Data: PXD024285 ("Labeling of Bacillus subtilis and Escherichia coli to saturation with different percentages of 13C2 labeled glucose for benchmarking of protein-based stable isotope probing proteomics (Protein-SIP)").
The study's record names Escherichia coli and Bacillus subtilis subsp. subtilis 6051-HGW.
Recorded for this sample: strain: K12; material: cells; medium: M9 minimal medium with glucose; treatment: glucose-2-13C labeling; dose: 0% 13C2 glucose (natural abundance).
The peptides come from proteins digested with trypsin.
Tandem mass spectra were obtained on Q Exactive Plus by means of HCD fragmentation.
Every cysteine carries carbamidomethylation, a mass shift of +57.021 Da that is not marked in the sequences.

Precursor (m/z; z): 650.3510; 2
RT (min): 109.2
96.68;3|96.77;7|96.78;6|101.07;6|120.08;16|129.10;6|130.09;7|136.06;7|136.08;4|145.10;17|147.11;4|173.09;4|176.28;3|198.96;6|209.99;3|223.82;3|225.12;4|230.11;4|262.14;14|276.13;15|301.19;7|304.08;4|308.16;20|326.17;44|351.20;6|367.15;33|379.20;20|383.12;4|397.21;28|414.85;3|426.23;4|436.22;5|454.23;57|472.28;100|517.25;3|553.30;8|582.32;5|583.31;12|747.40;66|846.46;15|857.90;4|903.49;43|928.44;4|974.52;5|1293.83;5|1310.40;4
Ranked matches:
1) (pyro)-QLTAGVFQPLDK (almost certain, 99%)
PTMs: cyclisation to pyroglutamate on the N-terminus
Monoisotopic mass: 1298.6871 Da
From protein: Putrescine-binding periplasmic protein PotF (potF, P31133)
Position in protein: 92-103
Precursor neutral mass: 1298.687 Da
Peak identities: 101.07 -> immonium Q; 120.08 -> immonium F; 129.10 -> y1-H2O; 130.09 -> y1-NH3; 145.10 -> TA-CO internal; 147.11 -> y1; 173.09 -> TA internal; 225.12 -> b2; 230.11 -> TAG internal; 262.14 -> y2; 276.13 -> FQ internal; 308.16 -> b3-H2O; 326.17 -> b3; 379.20 -> b4-H2O; 397.21 -> b4; 426.23 -> a5; 436.22 -> b5-H2O; 454.23 -> b5; 472.28 -> y4; 553.30 -> b6; 582.32 -> y5-H2O; 583.31 -> y5-NH3; 747.40 -> y6; 846.46 -> y7; 903.49 -> y8; 974.52 -> y9